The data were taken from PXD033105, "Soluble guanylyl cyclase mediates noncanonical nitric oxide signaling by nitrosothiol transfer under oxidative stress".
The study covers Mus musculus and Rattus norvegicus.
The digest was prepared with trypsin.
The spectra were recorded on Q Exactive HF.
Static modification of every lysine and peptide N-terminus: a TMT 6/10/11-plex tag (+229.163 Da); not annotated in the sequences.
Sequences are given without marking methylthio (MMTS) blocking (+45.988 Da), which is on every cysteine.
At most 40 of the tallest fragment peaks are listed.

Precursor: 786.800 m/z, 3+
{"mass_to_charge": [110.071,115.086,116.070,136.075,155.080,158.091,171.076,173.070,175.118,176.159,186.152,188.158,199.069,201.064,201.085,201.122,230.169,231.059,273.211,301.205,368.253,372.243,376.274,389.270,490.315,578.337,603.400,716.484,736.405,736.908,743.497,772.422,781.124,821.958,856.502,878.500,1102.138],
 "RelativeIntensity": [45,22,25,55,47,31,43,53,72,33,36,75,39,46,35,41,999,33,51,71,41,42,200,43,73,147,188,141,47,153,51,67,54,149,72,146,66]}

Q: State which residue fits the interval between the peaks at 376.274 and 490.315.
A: gap=114.041; residue=asparagine (N); residue mass=114.043

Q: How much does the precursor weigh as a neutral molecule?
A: Take the m/z, subtract 1.00728, multiply what remains by 3, and you get 2357.378 Da.

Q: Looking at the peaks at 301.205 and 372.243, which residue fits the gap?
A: The separation is 71.038, consistent with alanine (A) at residue mass 71.037.

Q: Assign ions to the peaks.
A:
376.274,y(1)
490.315,y(2)
603.400,y(3)
716.484,y(4)
301.205,b(1)
372.243,b(2)
736.908,b(11) 2+
772.422,b(12) 2+
821.958,b(13) 2+
878.500,b(14) 2+
273.211,a(1)
781.124,prec-NH3 3+
155.080,internal PG
230.169,whole tag

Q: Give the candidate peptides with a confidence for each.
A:
1. AAKPGANSTTDAVLLNK, probability 99%

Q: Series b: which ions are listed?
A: b1, b2, b11, b12, b13 and b14.

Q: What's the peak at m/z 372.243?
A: The identity of the m/z 372.243 peak is b(2): the first 2 residues (AA), charge 1+.

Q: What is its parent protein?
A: Inositol 1,4,5-trisphosphate-gated calcium channel ITPR1 (Itpr1, P11881, Mus musculus), residues 75 to 91 (not unique: other genes encoding it, 1).